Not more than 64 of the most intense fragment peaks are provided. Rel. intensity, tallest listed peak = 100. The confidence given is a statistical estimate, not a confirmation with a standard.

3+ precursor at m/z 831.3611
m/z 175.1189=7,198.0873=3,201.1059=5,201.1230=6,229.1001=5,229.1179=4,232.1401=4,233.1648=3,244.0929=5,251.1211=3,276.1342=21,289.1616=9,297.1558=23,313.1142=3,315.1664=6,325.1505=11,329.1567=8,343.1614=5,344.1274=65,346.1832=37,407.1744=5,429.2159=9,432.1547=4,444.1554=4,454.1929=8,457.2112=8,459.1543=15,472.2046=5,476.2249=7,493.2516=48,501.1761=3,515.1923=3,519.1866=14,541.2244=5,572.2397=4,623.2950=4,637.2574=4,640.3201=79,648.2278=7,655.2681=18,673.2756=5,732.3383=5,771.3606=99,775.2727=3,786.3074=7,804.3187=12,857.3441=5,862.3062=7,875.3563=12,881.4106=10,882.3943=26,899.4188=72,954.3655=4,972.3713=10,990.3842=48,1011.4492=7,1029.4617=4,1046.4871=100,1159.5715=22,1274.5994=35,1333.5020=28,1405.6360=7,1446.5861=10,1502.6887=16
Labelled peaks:
  175.12 y1
  232.14 y2
  289.16 y3
  346.18 y4
  493.25 y5
  640.32 y6
  771.36 y7
  899.42 y8
  1046.49 y9
  1159.57 y10
  1274.60 y11
  1405.64 y12
  1502.69 y13
  244.09 b3
  343.16 b4
  472.20 b5
  673.28 b8
  804.32 b9
  875.36 b10
  990.38 b11
  1333.50 b14
  1446.59 b15
  329.16 y4-NH3
  476.22 y5-NH3
  623.30 y6-NH3
  882.39 y8-NH3
  1029.46 y9-NH3
  325.15 b4-H2O
  454.19 b5-H2O
  541.22 b6-H2O
  655.27 b8-H2O
  786.31 b9-H2O
  857.34 b10-H2O
  972.37 b11-H2O
  315.17 a4
  201.11 PM-CO internal
  201.12 VE-CO internal
  229.10 PM internal
  229.12 VE internal
  276.13 FQ internal
  344.13 DPM internal
  407.17 FQM internal
  457.21 PMDI internal
  459.15 DPMD internal
  732.34 PMDIFQ internal
Putative peptide: EGGVESGGMADPMDIFQMFFGGGR (confidence 0.99)
Modified residues: none
Chemical formula: C107H158N28O35S3
Monoisotopic mass: 2491.0607 Da
Mass error: +0.3 ppm
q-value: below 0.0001
Taxon: Schistosoma mansoni
Residues the ladder does not order: E1-G3, S6-G8

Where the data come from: Sample: Schistosoma mansoni. Recorded for this sample: material: esophageal fragment; time: adult, 45 days after mouse infection. The enzyme used for digestion was trypsin.